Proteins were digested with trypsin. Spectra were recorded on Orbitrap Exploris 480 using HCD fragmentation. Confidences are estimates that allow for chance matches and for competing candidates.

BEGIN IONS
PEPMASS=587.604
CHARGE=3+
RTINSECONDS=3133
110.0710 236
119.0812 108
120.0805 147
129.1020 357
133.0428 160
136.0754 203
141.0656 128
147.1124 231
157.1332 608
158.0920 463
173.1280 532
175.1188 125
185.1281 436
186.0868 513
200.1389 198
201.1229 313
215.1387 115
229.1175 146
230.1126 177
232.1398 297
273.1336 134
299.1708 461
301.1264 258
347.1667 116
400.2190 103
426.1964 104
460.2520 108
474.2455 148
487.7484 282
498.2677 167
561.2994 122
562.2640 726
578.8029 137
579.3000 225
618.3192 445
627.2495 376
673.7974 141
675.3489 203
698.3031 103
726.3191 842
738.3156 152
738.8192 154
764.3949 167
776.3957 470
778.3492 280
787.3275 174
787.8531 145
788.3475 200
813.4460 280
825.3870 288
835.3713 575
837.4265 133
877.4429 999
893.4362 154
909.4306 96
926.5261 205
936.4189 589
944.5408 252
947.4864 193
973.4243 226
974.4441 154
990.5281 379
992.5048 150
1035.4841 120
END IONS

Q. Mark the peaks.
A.
- 110.0710: Imm-H
- 133.0428: Imm-C(cam)
- 136.0754: Imm-Y
- 158.0920: y1-NH3+
- 175.1188: y1+
- 232.1398: y2+
- 273.1336: a2+
- 301.1264: b2+
- 347.1667: y3+
- 426.1964: internal PGDGV
- 460.2520: y4+
- 561.2994: y5+
- 618.3192: y6+
- 627.2495: b6+
- 673.7974: y14-NH3++
- 726.3191: b7+
- 778.3492: y7+
- 825.3870: b8+
- 835.3713: y8+
- 936.4189: y9+
- 1035.4841: y10+

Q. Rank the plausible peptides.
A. HYPGDGVVTGC(cam)GTIDGR
Confidence in the match: secure, 99%

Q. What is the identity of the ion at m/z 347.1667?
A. m/z 347.1667 is due to y3+, that is, the last 3 residues (DGR), charge 1+.

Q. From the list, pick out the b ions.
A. b2, b6, b7 and b8.

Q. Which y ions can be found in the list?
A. y1, y2, y3, y4, y5, y6, y7, y8, y9 and y10.

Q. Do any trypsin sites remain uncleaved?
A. Missed sites: 0.